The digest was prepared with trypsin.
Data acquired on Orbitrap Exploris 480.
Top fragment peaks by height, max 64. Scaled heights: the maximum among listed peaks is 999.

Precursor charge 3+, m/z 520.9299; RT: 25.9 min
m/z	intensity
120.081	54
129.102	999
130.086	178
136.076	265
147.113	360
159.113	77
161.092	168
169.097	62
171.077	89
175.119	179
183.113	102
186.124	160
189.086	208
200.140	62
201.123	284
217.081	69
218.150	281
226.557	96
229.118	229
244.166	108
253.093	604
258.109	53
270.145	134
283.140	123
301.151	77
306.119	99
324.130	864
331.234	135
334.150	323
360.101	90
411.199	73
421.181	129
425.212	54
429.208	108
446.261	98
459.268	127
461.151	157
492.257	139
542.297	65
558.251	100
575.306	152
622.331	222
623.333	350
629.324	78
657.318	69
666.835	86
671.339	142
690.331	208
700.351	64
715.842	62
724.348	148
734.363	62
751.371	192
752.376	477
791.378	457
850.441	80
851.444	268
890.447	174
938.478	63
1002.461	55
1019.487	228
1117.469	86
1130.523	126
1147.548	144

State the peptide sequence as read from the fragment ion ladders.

Converting the precursor at m/z 520.9299 (3+) to neutral mass gives 1559.768 Da.

y series from the C-terminal end, starting value H2O + H+ (19.018):
y1 147.113: +128.095 = K
y2 218.150: +71.037 = A
y3 331.234: +113.084 = L/I
y4 446.261: +115.027 = D
y5 575.306: +129.045 = E
y6 690.331: +115.025 = D
y7 791.378: +101.047 = T
y8 890.447: +99.069 = V
y9 1019.487: +129.040 = E
y10 1147.548: +128.061 = Q
From the end of the y ladder to the whole peptide (MH+): 413.23 = a gap (residues unknown)

b series (read from the N-terminus; start 1.007, a proton):
b2 229.118: +228.111 = tentatively D + L/I, or E + V, or M + P, order unknown
b? 542.297: +313.179 = a gap (residues unknown)
b? 671.339: +129.042 = E

b 229.118 plus y 1147.548 differs from the neutral mass plus two protons by 185.12 = tentatively G + K, order unknown

Partial sequence: [gap 228.111][gap 185.12]QEVTDEDLAK. L stands for leucine or isoleucine, which have the same mass.

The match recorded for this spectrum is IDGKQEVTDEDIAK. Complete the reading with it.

228.111: ID, 228.111 by calculation
185.12: GK, 185.116 by calculation
Whole peptide: calculated 1559.768 Da, measured 1559.768.

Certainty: secure, 99%
Assignments: 147.113 -> y1, 218.150 -> y2, 331.234 -> y3, 446.261 -> y4, 575.306 -> y5, 690.331 -> y6, 791.378 -> y7, 890.447 -> y8, 1019.487 -> y9, 1147.548 -> y10, 666.835 -> y12 2+, 724.348 -> y13 2+, 229.118 -> b2, 542.297 -> b5, 671.339 -> b6, 129.102 -> y1-H2O, 130.086 -> y1-NH3, 200.140 -> y2-H2O, 1002.461 -> y9-NH3, 1130.523 -> y10-NH3, 629.324 -> y11-H2O 2+, 715.842 -> y13-NH3 2+, 201.123 -> a2, 301.151 -> int. DGK, 360.101 -> int. DED, 429.208 -> int. DGKQ, 461.151 -> int. TDED
Apparently also in the isolation window: TSVEYAVNR (2+, m/z 519.76): 175.119 -> y1, 189.086 -> b2, 459.268 -> y4, 622.331 -> y5, 751.371 -> y6, 850.441 -> y7